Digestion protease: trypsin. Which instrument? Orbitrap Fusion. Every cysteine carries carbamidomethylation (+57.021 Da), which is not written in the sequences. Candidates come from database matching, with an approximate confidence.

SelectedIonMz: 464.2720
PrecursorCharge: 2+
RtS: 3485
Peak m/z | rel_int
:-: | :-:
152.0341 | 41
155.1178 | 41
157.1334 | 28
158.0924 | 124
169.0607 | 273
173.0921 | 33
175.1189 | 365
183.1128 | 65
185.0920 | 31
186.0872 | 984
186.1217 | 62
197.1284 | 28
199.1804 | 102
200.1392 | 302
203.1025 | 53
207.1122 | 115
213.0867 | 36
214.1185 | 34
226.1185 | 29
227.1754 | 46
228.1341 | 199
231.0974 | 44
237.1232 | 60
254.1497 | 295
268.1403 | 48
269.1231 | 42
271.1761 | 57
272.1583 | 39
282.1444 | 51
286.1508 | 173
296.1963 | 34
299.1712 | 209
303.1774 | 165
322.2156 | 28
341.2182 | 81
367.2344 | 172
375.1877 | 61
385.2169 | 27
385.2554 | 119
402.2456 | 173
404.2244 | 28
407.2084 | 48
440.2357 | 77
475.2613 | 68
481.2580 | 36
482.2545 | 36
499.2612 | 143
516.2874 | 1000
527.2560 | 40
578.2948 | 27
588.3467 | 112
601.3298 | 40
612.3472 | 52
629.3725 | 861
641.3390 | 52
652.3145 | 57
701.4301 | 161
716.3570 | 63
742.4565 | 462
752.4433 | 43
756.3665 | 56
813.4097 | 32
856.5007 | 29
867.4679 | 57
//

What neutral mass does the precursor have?
The value is 926.529 Da, the product of (m/z − 1.00728) and 2.

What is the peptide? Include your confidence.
{"ANLLNVQR": "high, 99%"}

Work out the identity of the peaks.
{"a2": 158.0924, "b2-NH3": 169.0607, "y1": 175.1189, "b2": 186.0872, "int NV-CO": 186.1217, "int LL-CO": 199.1804, "int NV": 214.1185, "int LL": 227.1754, "a3": 271.1761, "b3-NH3": 282.1444, "y2-NH3": 286.1508, "b3": 299.1712, "y2": 303.1774, "y3-NH3": 385.2169, "y3": 402.2456, "y4-NH3": 499.2612, "y4": 516.2874, "y5-NH3": 612.3472, "y5": 629.3725, "y6": 742.4565, "y7": 856.5007}
Probably co-isolated: NIILATGAR [z=2] - b2 228.1341, b3 341.2182, y4 404.2244, y5 475.2613, y6 588.3467, y7 701.4301